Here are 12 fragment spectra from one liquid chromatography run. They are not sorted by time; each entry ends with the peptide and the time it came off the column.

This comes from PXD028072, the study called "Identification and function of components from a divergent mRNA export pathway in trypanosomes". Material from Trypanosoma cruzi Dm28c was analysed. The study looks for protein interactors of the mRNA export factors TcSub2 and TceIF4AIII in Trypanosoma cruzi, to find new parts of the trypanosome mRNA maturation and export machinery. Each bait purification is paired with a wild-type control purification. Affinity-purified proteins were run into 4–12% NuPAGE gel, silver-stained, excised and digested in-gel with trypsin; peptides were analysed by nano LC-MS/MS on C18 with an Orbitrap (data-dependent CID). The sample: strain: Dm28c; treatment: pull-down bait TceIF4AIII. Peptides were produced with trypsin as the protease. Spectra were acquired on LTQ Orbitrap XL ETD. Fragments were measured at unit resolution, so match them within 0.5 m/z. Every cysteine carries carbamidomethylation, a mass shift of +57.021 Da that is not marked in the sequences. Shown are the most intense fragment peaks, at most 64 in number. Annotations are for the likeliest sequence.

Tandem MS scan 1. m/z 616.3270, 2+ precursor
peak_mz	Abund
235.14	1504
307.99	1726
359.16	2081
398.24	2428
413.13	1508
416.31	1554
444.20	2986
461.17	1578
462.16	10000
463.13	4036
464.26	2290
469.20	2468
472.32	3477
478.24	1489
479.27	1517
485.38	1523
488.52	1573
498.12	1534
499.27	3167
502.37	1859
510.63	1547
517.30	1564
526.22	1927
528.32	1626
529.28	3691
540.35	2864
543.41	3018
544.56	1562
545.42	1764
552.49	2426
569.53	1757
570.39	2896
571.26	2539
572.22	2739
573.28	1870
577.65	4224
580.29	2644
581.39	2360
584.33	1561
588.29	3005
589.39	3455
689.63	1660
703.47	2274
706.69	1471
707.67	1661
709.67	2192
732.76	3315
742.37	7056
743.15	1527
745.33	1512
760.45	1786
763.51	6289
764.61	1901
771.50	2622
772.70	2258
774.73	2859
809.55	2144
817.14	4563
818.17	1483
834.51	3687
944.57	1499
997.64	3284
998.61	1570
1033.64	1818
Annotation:
y3 +AIR	359.16
y4 +L	472.32
y5 +A	543.41
y7 +GY	763.51
y8 +A	834.51
y9 +Y	997.64
y9++	499.27
b2 +YA	235.14
b3 +Y	398.24
b4 +A	469.20
b5 +G	526.22
b7 +YA	760.45
b9 +LA	944.57
b7-H2O	742.37
y7 isotope	764.61
y9 isotope	998.61
Suggested sequence: YAYAGYALAIR
Match confidence: near certain, 99%
Lower-ranked matches: nothing close
RT: 57.2 min

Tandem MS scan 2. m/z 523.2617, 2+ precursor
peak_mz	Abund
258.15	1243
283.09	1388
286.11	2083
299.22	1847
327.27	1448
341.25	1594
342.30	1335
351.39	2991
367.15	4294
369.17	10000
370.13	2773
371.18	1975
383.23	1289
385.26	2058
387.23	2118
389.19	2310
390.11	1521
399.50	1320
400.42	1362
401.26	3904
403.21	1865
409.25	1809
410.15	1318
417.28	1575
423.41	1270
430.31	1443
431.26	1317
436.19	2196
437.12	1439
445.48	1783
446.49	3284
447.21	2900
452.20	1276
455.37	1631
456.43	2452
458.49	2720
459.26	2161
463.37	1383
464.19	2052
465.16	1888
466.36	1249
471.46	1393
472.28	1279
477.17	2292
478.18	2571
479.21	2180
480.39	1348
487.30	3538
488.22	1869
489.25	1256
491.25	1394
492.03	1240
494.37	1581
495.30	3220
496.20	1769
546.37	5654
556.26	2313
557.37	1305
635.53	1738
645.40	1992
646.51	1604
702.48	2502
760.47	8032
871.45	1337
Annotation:
y3 +ELR	417.28
y4 +E	546.37
y5 +V	645.40
y6 +D	760.47
b3 +[Acetyl]-SGV	286.11
b4 +D	401.26
b8	871.45
b4-H2O	383.23
a3	258.15
Suggested sequence: [Acetyl]-SGVDVEELR
Match confidence: near certain, 99%
Lower-ranked matches: nothing close
RT: 48.5 min

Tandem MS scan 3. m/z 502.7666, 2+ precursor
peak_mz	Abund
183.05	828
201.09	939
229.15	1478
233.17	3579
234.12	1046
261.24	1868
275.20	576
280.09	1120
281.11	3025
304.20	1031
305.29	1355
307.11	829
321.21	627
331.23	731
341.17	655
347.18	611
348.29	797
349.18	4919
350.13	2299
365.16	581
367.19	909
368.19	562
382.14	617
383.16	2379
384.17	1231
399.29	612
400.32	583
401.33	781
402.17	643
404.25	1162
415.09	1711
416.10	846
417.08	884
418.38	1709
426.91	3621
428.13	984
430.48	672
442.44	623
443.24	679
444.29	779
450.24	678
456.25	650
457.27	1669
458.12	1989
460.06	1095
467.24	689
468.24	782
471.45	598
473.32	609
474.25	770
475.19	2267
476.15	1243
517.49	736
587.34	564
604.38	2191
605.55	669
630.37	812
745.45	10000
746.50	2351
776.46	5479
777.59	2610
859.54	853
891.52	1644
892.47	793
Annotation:
y3 +ASK	305.29
y4 +L	418.38
y5 +V	517.49
y6 +S	604.38
y8 +GD	776.46
y9 +D	891.52
b2 +LD	229.15
b6	587.34
b4-H2O	383.16
a2	201.09
y6 isotope	605.55
y8 isotope	777.59
y9 isotope	892.47
Suggested sequence: LDGDSVLASK
Match confidence: near certain, 99%
Lower-ranked matches: nothing close
RT: 33.0 min

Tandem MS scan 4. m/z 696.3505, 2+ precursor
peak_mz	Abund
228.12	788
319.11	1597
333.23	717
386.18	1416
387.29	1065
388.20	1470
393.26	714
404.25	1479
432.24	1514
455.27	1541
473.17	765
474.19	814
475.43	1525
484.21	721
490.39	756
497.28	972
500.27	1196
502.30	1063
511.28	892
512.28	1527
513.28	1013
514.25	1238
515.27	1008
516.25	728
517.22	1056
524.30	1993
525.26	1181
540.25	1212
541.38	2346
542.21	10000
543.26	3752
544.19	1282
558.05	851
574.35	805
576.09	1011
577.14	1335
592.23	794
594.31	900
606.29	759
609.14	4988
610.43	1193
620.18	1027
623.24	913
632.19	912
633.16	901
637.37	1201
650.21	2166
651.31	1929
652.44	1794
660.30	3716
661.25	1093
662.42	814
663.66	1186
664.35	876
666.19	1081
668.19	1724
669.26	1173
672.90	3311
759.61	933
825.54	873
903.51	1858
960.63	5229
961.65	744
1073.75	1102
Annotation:
y3 +QIK	388.20
y4 +S	475.43
y6 +NA	660.30
y7 +V	759.61
y9 +GS	903.51
y10 +G	960.63
y11 +L	1073.75
b3 +SCA	319.11
b4 +L	432.24
a4	404.25
y6 isotope	661.25
y10 isotope	961.65
Suggested sequence: SCALGGSVNASQIK
Match confidence: near certain, 99%
Lower-ranked matches: nothing close
RT: 33.0 min

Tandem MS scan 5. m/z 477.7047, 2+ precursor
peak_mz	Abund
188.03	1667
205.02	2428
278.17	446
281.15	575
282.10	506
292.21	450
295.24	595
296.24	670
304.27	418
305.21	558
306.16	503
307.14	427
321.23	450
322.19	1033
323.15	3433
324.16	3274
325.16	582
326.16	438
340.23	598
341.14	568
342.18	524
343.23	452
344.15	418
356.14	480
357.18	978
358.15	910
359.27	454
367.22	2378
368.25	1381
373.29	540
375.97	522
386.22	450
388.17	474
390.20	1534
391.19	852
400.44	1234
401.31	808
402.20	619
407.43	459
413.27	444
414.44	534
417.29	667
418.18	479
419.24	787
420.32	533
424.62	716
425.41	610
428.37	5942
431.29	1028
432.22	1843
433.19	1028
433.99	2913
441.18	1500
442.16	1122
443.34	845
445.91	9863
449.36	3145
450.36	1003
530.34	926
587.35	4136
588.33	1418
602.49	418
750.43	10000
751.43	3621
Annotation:
y3 +GYK	367.22
y4 +Y	530.34
y5 +G	587.35
y6 +Y	750.43
y7++ +M[Oxidation]	449.36
b2 +GM[Oxidation]	205.02
b5 +YGY	588.33
y2-H2O	292.21
a3	340.23
y6 isotope	751.43
Suggested sequence: GM[Oxidation]YGYGYK
Match confidence: near certain, 99%
Lower-ranked matches: nothing close
RT: 26.1 min

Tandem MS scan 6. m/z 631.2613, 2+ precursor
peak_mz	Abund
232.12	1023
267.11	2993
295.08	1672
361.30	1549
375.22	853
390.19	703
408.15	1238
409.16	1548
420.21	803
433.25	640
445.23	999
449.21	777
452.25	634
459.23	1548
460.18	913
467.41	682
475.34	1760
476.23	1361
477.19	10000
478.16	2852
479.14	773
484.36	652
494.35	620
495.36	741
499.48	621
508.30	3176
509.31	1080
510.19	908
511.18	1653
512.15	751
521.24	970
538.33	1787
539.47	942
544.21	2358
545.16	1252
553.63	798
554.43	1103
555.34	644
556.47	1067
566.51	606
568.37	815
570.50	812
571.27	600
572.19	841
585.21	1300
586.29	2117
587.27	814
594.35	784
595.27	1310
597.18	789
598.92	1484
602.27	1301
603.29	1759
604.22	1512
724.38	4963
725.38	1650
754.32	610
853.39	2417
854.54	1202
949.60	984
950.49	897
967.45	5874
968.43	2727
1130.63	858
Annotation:
y2 +GR	232.12
y3 +E	361.30
y4 +F	508.30
y6 +TD	724.38
y7 +E	853.39
y8 +N	967.45
y8++	484.36
y9 +Y	1130.63
b2 +MY	295.08
b3 +N	409.16
b4 +E	538.33
b6 +TD	754.32
b4-NH3	521.24
a2	267.11
y4 isotope	509.31
y6 isotope	725.38
y7 isotope	854.54
y8 isotope	968.43
Suggested sequence: MYNETDFEGR
Match confidence: near certain, 99%
Lower-ranked matches: nothing close
RT: 35.2 min

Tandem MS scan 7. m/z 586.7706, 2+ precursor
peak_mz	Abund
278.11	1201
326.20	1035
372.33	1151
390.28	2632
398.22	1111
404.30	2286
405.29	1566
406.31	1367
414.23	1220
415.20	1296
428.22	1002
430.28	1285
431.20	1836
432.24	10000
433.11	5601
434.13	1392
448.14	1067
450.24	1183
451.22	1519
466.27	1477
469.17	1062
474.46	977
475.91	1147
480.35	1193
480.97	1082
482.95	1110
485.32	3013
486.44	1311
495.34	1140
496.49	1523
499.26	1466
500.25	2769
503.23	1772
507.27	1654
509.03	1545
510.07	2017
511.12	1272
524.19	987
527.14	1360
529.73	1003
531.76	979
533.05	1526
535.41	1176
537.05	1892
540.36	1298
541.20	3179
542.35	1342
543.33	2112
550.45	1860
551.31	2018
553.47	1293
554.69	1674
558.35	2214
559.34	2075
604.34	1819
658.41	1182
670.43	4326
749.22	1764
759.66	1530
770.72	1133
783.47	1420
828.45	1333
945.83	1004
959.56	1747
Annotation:
y5	670.43
y6 +L	783.47
b3 +[Acetyl]-MDT	390.28
b4 +L	503.23
b5 +T	604.34
b3-H2O	372.33
b4-H2O	485.32
b4-H2O isotope	486.44
Suggested sequence: [Acetyl]-MDTLTYVCK
Match confidence: very likely, 95%
Lower-ranked matches: nothing close
RT: 58.6 min

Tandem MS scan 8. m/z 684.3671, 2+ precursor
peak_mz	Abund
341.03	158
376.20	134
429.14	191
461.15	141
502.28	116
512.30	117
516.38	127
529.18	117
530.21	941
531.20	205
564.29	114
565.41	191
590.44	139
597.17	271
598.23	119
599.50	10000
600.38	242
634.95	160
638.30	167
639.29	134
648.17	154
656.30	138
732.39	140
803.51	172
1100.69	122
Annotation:
y4	516.38
y11++	599.50
b6	565.41
Suggested sequence: VAPPSLASEQNVR
Match confidence: near certain, 99%
Lower-ranked matches: nothing close
RT: 34.7 min

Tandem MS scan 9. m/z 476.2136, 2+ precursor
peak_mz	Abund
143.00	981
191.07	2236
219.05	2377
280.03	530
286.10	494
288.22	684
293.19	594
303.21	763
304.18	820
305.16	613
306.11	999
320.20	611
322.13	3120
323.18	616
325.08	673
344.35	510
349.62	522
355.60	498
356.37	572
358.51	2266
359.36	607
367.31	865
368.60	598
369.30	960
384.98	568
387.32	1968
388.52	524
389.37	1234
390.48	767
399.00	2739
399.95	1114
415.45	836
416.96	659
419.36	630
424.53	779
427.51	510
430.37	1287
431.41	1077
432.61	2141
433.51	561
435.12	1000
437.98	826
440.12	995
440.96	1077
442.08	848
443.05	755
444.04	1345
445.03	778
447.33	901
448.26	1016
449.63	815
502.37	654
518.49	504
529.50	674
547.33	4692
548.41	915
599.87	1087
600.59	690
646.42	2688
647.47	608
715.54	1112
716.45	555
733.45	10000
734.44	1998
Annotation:
y2 +QR	303.21
y4 +DE	547.33
y5 +V	646.42
y6 +S	733.45
y6++	367.31
b2 +SM	219.05
b3 +S	306.11
b3-H2O	288.22
b4-H2O	387.32
b5-H2O	502.37
a2	191.07
y4 isotope	548.41
y5 isotope	647.47
y6 isotope	734.44
Suggested sequence: SMSVDEQR
Match confidence: near certain, 99%
Lower-ranked matches: nothing close
RT: 19.2 min

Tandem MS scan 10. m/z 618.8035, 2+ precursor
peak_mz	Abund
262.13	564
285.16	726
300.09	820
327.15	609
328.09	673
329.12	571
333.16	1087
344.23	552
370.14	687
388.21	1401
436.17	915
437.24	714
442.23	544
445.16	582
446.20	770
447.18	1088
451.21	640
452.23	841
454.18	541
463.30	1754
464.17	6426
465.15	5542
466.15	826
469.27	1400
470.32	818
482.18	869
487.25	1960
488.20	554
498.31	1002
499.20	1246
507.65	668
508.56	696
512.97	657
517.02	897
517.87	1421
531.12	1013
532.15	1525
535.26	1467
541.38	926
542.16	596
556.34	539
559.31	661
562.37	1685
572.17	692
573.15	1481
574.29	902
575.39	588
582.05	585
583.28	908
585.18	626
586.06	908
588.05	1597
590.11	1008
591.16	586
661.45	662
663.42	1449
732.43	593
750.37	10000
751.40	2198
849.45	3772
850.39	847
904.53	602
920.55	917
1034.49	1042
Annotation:
y2 +SR	262.13
y3 +A	333.16
y4 +M	464.17
y5 +A	535.26
y6 +Q	663.42
y7 +S	750.37
y8 +V	849.45
y9 +A	920.55
y10 +N	1034.49
y10++	517.87
b4	388.21
b5 +V	487.25
b9	904.53
y4-H2O	446.20
y4-NH3	447.18
y7-H2O	732.43
b3-NH3	300.09
b4-H2O	370.14
b5-H2O	469.27
b6-H2O	556.34
b5 isotope	488.20
y7 isotope	751.40
y8 isotope	850.39
Suggested sequence: TTNAVSQAMASR
Match confidence: near certain, 99%
Lower-ranked matches: nothing close
RT: 28.7 min

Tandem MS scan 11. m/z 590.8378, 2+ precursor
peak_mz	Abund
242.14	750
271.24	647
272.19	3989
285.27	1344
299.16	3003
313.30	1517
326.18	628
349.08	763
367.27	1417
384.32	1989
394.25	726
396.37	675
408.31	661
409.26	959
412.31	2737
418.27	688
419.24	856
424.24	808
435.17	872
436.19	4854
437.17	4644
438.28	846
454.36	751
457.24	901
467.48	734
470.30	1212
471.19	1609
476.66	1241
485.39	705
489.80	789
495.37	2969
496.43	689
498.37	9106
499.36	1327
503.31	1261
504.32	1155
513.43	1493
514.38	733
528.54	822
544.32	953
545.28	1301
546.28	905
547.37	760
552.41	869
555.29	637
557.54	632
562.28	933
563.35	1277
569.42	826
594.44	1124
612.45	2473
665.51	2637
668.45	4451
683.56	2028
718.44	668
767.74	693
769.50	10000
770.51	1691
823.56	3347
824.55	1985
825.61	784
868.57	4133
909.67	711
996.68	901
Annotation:
y2 +PR	272.19
y4 +PE	498.37
y5 +A	569.42
y6 +V	668.45
y7 +T	769.50
y8 +V	868.57
y9++ +A	470.30
y10 +G	996.68
b3 +LAG	242.14
b4 +A	313.30
b5 +V	412.31
b6 +T	513.43
b7 +V	612.45
b8 +A	683.56
b10 +PE	909.67
y10-H2O++	489.80
b5-H2O	394.25
b6-H2O	495.37
b7-H2O	594.44
b8-H2O	665.51
a4	285.27
a5	384.32
a6	485.39
b6-H2O isotope	496.43
y4 isotope	499.36
y7 isotope	770.51
Suggested sequence: LAGAVTVAPEPR
Match confidence: near certain, 99%
Lower-ranked matches: nothing close
RT: 34.9 min

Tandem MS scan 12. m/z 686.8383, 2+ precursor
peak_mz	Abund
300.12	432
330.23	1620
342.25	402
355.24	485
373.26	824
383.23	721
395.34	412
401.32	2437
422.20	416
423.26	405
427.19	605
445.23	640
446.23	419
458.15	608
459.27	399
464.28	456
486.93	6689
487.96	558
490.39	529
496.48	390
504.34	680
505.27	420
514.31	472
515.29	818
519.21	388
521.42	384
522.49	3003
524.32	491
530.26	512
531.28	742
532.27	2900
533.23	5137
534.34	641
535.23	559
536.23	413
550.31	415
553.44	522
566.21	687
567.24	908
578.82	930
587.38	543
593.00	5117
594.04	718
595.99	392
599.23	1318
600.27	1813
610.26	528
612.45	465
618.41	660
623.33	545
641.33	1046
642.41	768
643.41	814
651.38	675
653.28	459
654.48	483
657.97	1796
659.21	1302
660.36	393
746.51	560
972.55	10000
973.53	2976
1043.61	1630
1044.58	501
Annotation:
y4	504.34
y5 +N	618.41
y6 +Q	746.51
y8 +PE	972.55
y8++	486.93
y9 +A	1043.61
y9++	522.49
y10++ +I	578.82
b3 +TDI	330.23
b4 +A	401.32
y5-H2O	600.27
b4-H2O	383.23
a4	373.26
y8 isotope	973.53
y9 isotope	1044.58
Suggested sequence: TDIAPEQNESLR
Match confidence: near certain, 99%
Lower-ranked matches: nothing close
RT: 31.9 min